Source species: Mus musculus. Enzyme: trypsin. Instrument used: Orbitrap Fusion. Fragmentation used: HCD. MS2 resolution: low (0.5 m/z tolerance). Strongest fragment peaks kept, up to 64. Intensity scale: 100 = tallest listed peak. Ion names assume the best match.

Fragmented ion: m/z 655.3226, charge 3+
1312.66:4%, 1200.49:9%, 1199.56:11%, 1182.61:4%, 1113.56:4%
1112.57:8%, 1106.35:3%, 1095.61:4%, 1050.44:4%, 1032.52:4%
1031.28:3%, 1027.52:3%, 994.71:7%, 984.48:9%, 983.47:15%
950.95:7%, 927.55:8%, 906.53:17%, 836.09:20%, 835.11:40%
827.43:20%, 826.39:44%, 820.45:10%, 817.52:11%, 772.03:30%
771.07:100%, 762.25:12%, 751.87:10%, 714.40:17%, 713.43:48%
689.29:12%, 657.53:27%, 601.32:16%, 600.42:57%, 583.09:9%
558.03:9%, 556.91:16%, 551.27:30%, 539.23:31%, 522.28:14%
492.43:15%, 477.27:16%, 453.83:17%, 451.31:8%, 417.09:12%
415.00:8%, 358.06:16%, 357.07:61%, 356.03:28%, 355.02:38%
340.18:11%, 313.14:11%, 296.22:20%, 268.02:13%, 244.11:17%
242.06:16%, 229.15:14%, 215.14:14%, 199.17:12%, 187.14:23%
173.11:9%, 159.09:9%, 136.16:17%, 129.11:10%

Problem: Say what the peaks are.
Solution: y1-H2O at 129.11, Imm-Y at 136.16, a3 at 268.02, b3 at 296.22, y8++ at 492.43, b5-NH3 at 522.28, b5 at 539.23, y9++ at 556.91, y10++ at 600.42, y6 at 689.29, y12++ at 713.43, y13++ at 771.07, y7 at 820.45, y14++ at 835.11, y8 at 983.47, y8 isotope at 984.48, y9-NH3 at 1095.61, y9 at 1112.57, y9 isotope at 1113.56, y10-NH3 at 1182.61, y10 at 1199.56, y10 isotope at 1200.49, y11 at 1312.66

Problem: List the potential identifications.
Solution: [Gln->pyro-Glu]-QALQDLLSEYMNNTGRK
Assignment confidence: confident, 99%